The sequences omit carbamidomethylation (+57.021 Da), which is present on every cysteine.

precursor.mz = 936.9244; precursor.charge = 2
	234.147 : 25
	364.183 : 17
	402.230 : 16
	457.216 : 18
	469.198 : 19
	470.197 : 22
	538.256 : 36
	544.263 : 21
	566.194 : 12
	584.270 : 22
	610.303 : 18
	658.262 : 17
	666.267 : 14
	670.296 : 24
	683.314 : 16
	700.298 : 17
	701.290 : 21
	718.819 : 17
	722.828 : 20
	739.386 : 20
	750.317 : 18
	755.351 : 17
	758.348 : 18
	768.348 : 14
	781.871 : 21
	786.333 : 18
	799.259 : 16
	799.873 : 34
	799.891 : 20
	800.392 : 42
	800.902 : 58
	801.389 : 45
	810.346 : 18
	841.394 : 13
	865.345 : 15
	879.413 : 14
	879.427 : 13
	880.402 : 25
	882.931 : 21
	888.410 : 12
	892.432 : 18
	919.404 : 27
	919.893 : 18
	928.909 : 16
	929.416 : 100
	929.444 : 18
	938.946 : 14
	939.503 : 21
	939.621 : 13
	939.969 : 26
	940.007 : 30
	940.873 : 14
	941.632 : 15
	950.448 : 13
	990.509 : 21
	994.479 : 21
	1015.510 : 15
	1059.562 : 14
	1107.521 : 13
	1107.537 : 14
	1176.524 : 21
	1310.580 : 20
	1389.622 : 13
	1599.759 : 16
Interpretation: NCPLDVSHAICSIGDSK 50%; else other 50%
Matched peaks:
- y2, 234.147
- y10^2, 544.263
- a7, 758.348
- b7-H2O, 768.348
- b7, 786.333
- y15^2, 799.891
- y8, 879.427
- y9, 950.448
- b10, 1107.521

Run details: Peptides were generated by digestion with trypsin. Instrument = timsTOF Pro.